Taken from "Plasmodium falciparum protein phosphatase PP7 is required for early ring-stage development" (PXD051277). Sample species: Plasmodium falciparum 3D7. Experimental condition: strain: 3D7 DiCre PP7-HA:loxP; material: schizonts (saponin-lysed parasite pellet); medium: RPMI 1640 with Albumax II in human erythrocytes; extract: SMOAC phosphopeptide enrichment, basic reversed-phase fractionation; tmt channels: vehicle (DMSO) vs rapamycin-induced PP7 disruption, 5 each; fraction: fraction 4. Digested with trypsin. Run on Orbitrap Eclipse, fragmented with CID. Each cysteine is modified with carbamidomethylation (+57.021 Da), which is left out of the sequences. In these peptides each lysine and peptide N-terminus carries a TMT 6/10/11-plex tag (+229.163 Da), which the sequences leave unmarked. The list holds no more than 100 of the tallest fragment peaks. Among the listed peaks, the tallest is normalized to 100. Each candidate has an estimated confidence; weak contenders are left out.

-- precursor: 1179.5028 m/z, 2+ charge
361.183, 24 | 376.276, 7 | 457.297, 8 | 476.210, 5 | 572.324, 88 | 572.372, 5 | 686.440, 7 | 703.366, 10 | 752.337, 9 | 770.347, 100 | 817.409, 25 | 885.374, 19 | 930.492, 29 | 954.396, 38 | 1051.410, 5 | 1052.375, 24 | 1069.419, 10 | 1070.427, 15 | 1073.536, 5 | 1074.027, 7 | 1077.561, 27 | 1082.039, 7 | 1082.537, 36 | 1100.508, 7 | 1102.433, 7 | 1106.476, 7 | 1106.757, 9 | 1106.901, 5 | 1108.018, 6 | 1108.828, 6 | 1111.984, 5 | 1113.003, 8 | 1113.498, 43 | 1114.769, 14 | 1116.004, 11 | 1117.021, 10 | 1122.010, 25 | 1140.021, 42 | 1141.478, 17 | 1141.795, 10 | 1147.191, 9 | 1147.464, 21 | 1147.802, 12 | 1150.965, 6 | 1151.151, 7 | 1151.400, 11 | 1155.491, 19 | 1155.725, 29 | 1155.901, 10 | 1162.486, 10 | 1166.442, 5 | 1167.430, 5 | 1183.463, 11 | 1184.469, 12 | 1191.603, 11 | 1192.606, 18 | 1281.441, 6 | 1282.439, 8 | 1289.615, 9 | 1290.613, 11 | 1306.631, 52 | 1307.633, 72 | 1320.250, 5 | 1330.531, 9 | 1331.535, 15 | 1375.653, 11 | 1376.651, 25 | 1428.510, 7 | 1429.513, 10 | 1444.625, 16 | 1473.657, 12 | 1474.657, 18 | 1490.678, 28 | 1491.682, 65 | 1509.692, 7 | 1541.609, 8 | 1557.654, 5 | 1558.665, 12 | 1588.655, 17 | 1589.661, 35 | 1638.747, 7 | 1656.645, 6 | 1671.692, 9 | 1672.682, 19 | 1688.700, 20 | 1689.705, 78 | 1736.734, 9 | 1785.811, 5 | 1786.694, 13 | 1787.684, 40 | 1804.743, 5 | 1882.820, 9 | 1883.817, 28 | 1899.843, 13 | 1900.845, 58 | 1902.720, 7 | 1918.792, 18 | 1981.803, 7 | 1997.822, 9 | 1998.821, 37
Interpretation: INDMNLFNDS(+79.97)DFFDEGR
How sure: high
Alternatives: nothing close
Chemical formula: C96[13C]4H146N24[15N]O37PS | Calculated mass: 2356.9874 Da | Bond coverage: 12 of 16 | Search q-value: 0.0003 | Protein: SF-assemblin, putative (PF3D7_1432900, Q8ILD3) | Organism: Plasmodium falciparum | Order not shown by the fragments: I1-N2, E15-R17
Ion assignments: {"361.183": "y3 +EGR", "476.210": "y4 +D", "770.347": "y6 +FF", "885.374": "y7 +D", "1052.375": "y8 +S(+79.97)", "1281.441": "y10 +ND", "1428.510": "y11 +F", "1541.609": "y12 +L", "1786.694": "y14 +MN", "457.297": "b2 +IN", "572.324": "b3 +D", "703.366": "b4 +M", "817.409": "b5 +N", "930.492": "b6 +L", "1077.561": "b7 +F", "1191.603": "b8 +N", "1306.631": "b9 +D", "1588.655": "b11 +S(+79.97)D", "1997.822": "b14 +FFD", "752.337": "y6-H2O", "954.396": "y8-H3PO4", "1069.419": "y9-H3PO4", "1183.463": "y10-H3PO4", "1330.531": "y11-H3PO4", "1557.654": "y13-H3PO4", "1688.700": "y14-H3PO4", "1289.615": "b9-NH3", "1375.653": "b10-H3PO4", "1490.678": "b11-H3PO4", "1899.843": "b14-H3PO4", "1184.469": "y10-H3PO4+i", "1282.439": "y10+i", "1290.613": "b9-NH3+i", "1307.633": "b9+i", "1429.513": "y11+i"}